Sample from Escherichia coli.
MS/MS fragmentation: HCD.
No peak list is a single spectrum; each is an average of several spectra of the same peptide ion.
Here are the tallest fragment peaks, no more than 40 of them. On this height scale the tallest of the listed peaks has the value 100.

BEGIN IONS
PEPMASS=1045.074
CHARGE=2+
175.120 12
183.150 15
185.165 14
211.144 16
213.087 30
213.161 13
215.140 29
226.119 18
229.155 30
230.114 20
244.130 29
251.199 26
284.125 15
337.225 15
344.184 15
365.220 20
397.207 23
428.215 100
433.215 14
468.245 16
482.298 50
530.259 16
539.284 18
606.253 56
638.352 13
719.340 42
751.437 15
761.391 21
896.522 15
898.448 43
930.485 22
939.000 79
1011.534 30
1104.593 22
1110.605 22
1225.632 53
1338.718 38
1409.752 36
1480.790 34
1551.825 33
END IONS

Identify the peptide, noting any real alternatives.
VLPDIAAAIDVIHTQVSGGGR (very strong)

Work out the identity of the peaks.
- 939.000: y19^2+
- 1225.632: y12
- 898.448: y9
- 1338.718: y13
- 1409.752: y14
- 1480.790: y15
- 1551.825: y16
- 213.087: internal PD
- 1011.534: y10
- 244.130: internal VSG
- 397.207: internal PDIA
- 1110.605: y11
- 930.485: y19-NH3^2+
- 761.391: y8
- 230.114: internal TQ
- 539.284: internal PDIAAA
- 226.119: internal VSG-H2O
- 211.144: internal LP
- 468.245: internal PDIAA
- 183.150: internal LP-CO
- 751.437: b8
- 185.165: a2
- 433.215: y5
- 213.161: b2
- 175.120: y1

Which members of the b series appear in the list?
b2 and b8.

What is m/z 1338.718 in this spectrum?
Peak m/z 1338.718 -> y13: the last 13 residues (IDVIHTQVSGGGR), charge 1+.